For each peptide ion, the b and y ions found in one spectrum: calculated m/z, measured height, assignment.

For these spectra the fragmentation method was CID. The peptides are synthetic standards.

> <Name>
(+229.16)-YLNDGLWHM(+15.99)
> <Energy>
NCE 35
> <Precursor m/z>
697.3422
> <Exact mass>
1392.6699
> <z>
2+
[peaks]
303.11:19 "y2"
393.23:2 "b1"
489.19:13 "y3"
506.32:2 "b2"
614.82:85 "b8^2+"
620.36:4 "b3"
659.30:28 "y5"
735.39:60 "b4"
792.41:9 "b5"
888.37:2 "y7"
905.49:62 "b6"
1001.45:2 "y8"
1091.57:100 "b7"
1228.63:4 "b8"
END

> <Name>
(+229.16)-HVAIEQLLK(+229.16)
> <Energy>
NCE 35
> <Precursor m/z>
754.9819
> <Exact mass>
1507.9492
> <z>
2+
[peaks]
367.23:66 "b1"
376.28:61 "y1"
430.28:2 "y5^2+"
454.26:2 "b6^2+"
466.30:65 "b2"
489.36:49 "y2"
510.81:3 "b7^2+"
537.33:57 "b3"
602.44:24 "y3"
650.42:50 "b4"
730.50:40 "y4"
779.46:34 "b5"
859.55:53 "y5"
907.52:28 "b6"
972.63:40 "y6"
1020.60:37 "b7"
1043.67:100 "y7"
1133.69:44 "b8"
1142.73:54 "y8"
END

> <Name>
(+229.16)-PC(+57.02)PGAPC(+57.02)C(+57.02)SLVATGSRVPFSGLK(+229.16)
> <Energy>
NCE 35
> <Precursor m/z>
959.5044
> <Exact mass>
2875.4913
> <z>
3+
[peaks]
376.28:16 "y1"
439.27:4 "y6^2+"
487.25:22 "b2"
488.81:6 "y7^2+"
489.36:2 "y2"
546.38:7 "y3"
566.86:1 "y8^2+"
610.37:3 "y9^2+"
633.41:9 "y4"
638.88:5 "y10^2+"
641.33:10 "b4"
689.41:4 "y11^2+"
712.36:40 "b5"
724.92:8 "y12^2+"
774.46:3 "y13^2+"
780.48:5 "y5"
809.42:2 "b6"
831.00:6 "y14^2+"
874.52:11 "y15^2+"
877.53:47 "y6"
950.96:14 "b16^2+"
969.45:3 "b7"
976.60:12 "y7"
1000.49:13 "b17^2+"
1034.55:3 "y17^2+"
1083.07:60 "y18^2+"
1118.59:11 "y19^2+"
1122.55:5 "b19^2+"
1129.48:3 "b8"
1132.70:3 "y8"
1147.10:9 "y20^2+"
1166.07:6 "b20^2+"
1194.58:6 "b21^2+"
1195.63:100 "y21^2+"
1216.51:4 "b9"
1219.74:1 "y9"
1251.12:12 "b22^2+"
1275.65:11 "y22^2+"
1276.76:8 "y10"
1329.60:7 "b10"
1377.81:5 "y11"
1428.66:13 "b11"
1448.84:8 "y12"
1499.70:6 "b12"
1547.91:3 "y13"
1600.75:2 "b13"
1660.99:1 "y14"
END

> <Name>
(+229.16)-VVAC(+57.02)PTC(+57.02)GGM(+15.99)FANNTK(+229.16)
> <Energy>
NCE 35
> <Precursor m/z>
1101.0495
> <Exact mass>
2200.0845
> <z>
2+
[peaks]
329.24:7 "b1"
428.31:10 "b2"
499.34:7 "b3"
591.37:3 "y3"
659.37:27 "b4"
705.41:7 "y4"
771.87:3 "y12^2+"
776.45:3 "y5"
857.48:3 "b6"
923.51:3 "y6"
1017.51:3 "b7"
1070.55:100 "y7"
1074.53:10 "b8"
1184.59:7 "y9"
1542.72:20 "y12"
1773.79:3 "y14"
END

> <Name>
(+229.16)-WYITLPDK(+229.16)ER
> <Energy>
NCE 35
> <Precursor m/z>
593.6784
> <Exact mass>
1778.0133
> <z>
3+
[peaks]
175.12:11 "y1"
304.16:2 "y2"
331.21:100 "y3^2+"
388.73:18 "y4^2+"
416.25:16 "b1"
437.25:33 "y5^2+"
493.80:9 "y6^2+"
544.32:11 "y7^2+"
579.31:69 "b2"
600.86:7 "y8^2+"
661.42:5 "y3"
682.39:33 "y9^2+"
692.40:20 "b3"
738.44:11 "b8^2+"
776.45:7 "y4"
793.44:33 "b4"
802.96:60 "b9^2+"
873.50:25 "y5"
906.53:15 "b5"
986.58:2 "y6"
1087.63:5 "y7"
1118.61:24 "b7"
END

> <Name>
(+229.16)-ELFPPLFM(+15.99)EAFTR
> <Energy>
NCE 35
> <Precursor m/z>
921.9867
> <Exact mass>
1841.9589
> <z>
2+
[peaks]
359.21:29 "b1"
472.30:48 "b2"
494.27:11 "y4"
612.81:4 "y10^2+"
619.37:100 "b3"
623.31:2 "y5"
716.42:5 "b4"
770.35:1 "y6"
926.55:6 "b6"
1030.50:1 "y8"
1073.62:5 "b7"
1127.56:6 "y9"
1220.66:1 "b8"
1224.61:71 "y10"
1349.70:3 "b9"
1371.68:12 "y11"
1420.74:13 "b10"
1484.76:7 "y12"
1668.85:1 "b12"
END

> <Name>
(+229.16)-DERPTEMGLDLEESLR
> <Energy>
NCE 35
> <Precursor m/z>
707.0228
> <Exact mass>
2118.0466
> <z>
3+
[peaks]
288.20:2 "y2"
315.67:5 "b3^2+"
345.20:22 "b1"
375.24:9 "y3"
414.72:2 "b5^2+"
474.24:3 "b2"
479.25:7 "b6^2+"
504.28:12 "y4"
544.77:1 "b7^2+"
573.28:6 "b8^2+"
630.34:5 "b3"
633.32:10 "y5"
687.33:100 "b10^2+"
696.84:4 "y12^2+"
743.87:10 "b11^2+"
746.40:41 "y6"
808.40:28 "b12^2+"
823.41:20 "y14^2+"
828.44:2 "b5"
861.43:8 "y7"
872.92:31 "b13^2+"
887.94:52 "y15^2+"
916.43:12 "b14^2+"
957.48:2 "b6"
972.97:9 "b15^2+"
974.52:10 "y8"
1031.54:12 "y9"
1145.55:1 "b8"
1162.58:8 "y10"
1258.63:2 "b9"
1291.62:2 "y11"
1489.72:4 "y13"
END

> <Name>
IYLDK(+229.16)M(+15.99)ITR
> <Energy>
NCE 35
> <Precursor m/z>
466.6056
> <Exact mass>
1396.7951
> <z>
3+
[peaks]
175.12:7 "y1"
276.17:3 "y2"
277.15:20 "b2"
389.25:4 "y3"
390.24:5 "b3"
431.77:5 "b5^2+"
447.28:12 "y5^2+"
504.79:25 "y6^2+"
505.27:13 "b4"
536.29:7 "y4"
561.83:100 "b7^2+"
612.35:12 "b8^2+"
642.86:25 "y8^2+"
END

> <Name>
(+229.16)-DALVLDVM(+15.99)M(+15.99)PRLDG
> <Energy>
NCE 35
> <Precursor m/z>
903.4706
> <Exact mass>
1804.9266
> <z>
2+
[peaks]
345.20:22 "b1"
416.23:11 "b2"
529.32:22 "b3"
557.30:11 "y5"
628.39:33 "b4"
731.38:11 "y13^2+"
741.47:22 "b5"
856.50:100 "b6"
865.95:78 "b13^2+"
950.44:33 "y8"
955.57:11 "b7"
1178.55:11 "y10"
1461.74:11 "y13"
END

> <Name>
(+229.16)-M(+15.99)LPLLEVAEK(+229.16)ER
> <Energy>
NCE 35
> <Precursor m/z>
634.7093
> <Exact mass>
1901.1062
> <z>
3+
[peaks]
331.21:26 "y3^2+"
377.21:13 "b1"
431.25:4 "y5^2+"
480.79:100 "y6^2+"
490.29:15 "b2"
545.31:6 "y7^2+"
601.85:4 "y8^2+"
658.39:2 "y9^2+"
661.42:2 "y3"
700.43:17 "b4"
706.92:28 "y10^2+"
763.46:34 "y11^2+"
790.46:6 "y4"
799.98:19 "b10^2+"
813.51:9 "b5"
861.50:9 "y5"
864.50:87 "b11^2+"
942.55:26 "b6"
960.57:4 "y6"
1089.61:2 "y7"
1112.66:2 "b8"
1241.70:6 "b9"
END

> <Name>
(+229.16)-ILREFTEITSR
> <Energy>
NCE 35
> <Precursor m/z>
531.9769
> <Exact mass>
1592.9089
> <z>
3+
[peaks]
175.12:21 "y1"
262.15:8 "y2"
306.72:46 "b3^2+"
343.25:21 "b1"
363.20:42 "y3"
371.24:27 "b4^2+"
444.78:15 "b5^2+"
456.34:25 "b2"
476.28:92 "y4"
495.30:15 "b6^2+"
559.82:100 "b7^2+"
569.80:4 "y9^2+"
605.33:56 "y5"
616.37:63 "b8^2+"
626.34:35 "y10^2+"
666.89:77 "b9^2+"
706.37:50 "y6"
710.41:52 "b10^2+"
853.44:23 "y7"
982.48:15 "y8"
1118.64:4 "b7"
END

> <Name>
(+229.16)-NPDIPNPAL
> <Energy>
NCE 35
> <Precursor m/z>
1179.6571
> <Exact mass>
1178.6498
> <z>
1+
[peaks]
344.21:7 "b1"
441.27:3 "b2"
511.29:10 "y5"
556.29:100 "b3"
624.37:3 "y6"
669.38:98 "b4"
766.43:3 "b5"
836.45:28 "y8"
880.47:37 "b6"
977.53:3 "b7"
1048.56:20 "b8"
END